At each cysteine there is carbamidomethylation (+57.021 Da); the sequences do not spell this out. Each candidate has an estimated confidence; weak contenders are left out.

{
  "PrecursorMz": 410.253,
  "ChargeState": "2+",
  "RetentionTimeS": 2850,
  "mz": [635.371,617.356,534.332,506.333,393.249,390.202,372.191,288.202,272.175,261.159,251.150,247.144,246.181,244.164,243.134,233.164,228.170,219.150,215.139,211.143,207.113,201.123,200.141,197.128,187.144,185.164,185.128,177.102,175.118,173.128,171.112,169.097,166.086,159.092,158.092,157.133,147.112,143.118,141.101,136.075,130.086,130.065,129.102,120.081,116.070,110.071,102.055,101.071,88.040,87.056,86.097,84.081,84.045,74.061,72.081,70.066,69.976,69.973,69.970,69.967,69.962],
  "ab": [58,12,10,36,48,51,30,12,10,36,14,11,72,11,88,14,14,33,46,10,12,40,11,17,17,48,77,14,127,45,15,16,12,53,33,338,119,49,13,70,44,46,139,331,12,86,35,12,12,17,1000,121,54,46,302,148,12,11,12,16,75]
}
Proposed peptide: ALELFVK (confidence 0.99)
Molecular formula: C40H66N8O10
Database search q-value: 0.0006
Source protein: Ubiquitin carboxyl-terminal hydrolase 36 (USP36, Q9P275)
Residues: 284-290
Observed mass: 818.491 Da
Order not shown by the fragments: A1-L2
Identified fragments:
- 86.097: imm. L/I
- 157.133: a(2)+
- 120.081: imm. F
- 72.081: imm. V
- 129.102: y(1)-H2O+
- 84.081: imm. K-NH3
- 147.112: y(1)+
- 243.134: internal LE
- 185.128: b(2)+
- 246.181: y(2)+
- 635.371: y(5)+
- 84.045: imm. E-H2O
- 390.202: internal ELF
- 393.249: y(3)+
- 215.139: internal LE-CO
- 130.086: y(1)-NH3+
- 261.159: internal LF
- 506.333: y(4)+
- 102.055: imm. E
- 219.150: internal FV-CO
- 372.191: internal ELF-H2O
- 233.164: internal LF-CO
- 228.170: y(2)-H2O+
- 247.144: internal FV

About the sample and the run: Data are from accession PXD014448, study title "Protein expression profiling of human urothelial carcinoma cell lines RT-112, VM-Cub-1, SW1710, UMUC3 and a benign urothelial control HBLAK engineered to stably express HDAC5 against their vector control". Species sampled: Homo sapiens. Conditions of this sample: strain: VM-CUB-1; material: cultured cells; genotype: HDAC5 overexpression (lentiviral); health: urothelial carcinoma; medium: DMEM GlutaMAX with 10% fetal calf serum. Digestion enzyme: trypsin. The fragmentation method was HCD, and the measurements were made on Q Exactive.